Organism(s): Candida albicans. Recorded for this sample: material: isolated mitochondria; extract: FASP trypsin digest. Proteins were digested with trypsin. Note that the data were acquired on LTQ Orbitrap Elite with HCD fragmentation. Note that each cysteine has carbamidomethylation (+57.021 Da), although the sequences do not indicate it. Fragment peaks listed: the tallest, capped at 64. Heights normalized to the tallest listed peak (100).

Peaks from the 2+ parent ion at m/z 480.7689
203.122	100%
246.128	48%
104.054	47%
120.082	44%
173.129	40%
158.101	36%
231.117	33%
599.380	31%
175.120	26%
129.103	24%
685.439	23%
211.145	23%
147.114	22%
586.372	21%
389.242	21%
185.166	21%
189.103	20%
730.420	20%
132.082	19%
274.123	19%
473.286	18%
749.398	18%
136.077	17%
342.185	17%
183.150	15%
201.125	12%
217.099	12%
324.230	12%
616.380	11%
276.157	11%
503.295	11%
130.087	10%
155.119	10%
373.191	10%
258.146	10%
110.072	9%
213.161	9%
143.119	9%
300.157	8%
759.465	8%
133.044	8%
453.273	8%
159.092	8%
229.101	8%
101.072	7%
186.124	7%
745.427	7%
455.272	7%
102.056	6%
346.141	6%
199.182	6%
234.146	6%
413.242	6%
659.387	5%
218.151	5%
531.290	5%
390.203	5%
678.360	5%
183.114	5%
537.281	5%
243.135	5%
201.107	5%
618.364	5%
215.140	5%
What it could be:
1. MVMPIIEK (0.98)
Modifications: none
Mass error: +5.0 ppm
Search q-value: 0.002
Species: Candida albicans
Peaks accounted for:
* 147.114 = y1
* 276.157 = y2
* 389.242 = y3
* 599.380 = y5
* 730.420 = y6
* 231.117 = b2
* 129.103 = y1-H2O
* 130.087 = y1-NH3
* 258.146 = y2-H2O
* 203.122 = a2
* 324.230 = int(PII)
* 342.185 = int(MPI)
* 453.273 = int(PIIE)
* 455.272 = int(MPII)
* 102.056 = Imm-E
* 104.054 = Imm-M